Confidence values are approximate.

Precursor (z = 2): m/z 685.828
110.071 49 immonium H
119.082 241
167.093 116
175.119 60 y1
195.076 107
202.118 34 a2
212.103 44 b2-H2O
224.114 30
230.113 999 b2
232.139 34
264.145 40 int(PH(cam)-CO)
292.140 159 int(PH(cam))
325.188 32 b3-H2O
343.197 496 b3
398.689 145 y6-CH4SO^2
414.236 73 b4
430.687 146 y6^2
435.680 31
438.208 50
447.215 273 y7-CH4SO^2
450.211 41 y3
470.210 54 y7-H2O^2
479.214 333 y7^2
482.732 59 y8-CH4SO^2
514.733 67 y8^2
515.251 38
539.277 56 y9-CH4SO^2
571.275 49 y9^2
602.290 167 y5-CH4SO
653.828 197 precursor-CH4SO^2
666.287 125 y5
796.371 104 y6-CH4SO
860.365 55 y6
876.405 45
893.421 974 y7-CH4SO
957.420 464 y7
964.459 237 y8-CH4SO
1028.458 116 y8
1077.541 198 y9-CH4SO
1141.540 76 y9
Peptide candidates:
* TQLAPH(cam)SEQM(ox)R (probable)
Modifications: carbamidomethylation on H6 and oxidation on M10
Monoisotopic mass: 1369.6408 Da
Bonds covered: 7 of 10
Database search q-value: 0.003
Residues the ladder does not order: T1-Q2, S7-E8, Q9-M10

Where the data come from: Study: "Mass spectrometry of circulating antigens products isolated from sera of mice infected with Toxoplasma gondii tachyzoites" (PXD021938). Recorded for this sample: organism: Mus musculus infected with Toxoplasma gondii; material: serum; treatment: infection with T. gondii RH tachyzoites; time: 60 h post-infection; extract: immunoprecipitation with anti-ESA mouse serum, SDS-PAGE. The peptides come from proteins digested with trypsin. Note that the instrument was Q Exactive HF.